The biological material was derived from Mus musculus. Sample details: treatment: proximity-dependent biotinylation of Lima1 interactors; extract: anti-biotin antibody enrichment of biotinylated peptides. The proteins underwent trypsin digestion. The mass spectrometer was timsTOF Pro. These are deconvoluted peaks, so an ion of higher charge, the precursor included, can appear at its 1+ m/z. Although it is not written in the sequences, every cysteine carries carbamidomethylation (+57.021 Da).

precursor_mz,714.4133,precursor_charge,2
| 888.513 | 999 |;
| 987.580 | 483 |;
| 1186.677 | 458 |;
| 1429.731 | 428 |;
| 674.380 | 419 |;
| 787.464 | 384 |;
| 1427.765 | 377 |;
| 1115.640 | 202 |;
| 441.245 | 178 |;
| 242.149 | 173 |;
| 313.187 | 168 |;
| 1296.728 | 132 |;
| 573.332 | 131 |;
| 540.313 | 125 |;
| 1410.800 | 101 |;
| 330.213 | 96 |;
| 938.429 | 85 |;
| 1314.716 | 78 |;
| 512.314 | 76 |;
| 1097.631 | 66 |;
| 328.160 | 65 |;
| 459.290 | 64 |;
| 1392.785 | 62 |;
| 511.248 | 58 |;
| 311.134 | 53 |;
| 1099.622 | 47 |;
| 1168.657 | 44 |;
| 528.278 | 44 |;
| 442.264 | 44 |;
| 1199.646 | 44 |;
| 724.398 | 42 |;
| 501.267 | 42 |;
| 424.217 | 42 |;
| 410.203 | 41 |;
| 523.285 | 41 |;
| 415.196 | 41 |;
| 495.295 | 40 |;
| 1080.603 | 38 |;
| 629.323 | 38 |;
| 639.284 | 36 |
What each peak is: 459.290: y4; 573.332: y5 +N; 674.380: y6 +T; 787.464: y7 +L; 888.513: y8 +T; 987.580: y9 +V; 1115.640: y10 +Q; 1186.677: y11 +A; 242.149: b2 +LQ; 313.187: b3 +A; 441.245: b4 +Q; 540.313: b5 +V; 442.264: y4-NH3; 1097.631: y10-H2O; 1168.657: y11-H2O; 1296.728: y12-H2O; 424.217: b4-NH3; 523.285: b5-NH3; 512.314: a5; 328.160: internal-QAQ
Rank 1: LQAQVTLTNAQLK
Probability: 0.99
Modifications: none
Formula: C62H110N18O20
Error: -1.6 ppm
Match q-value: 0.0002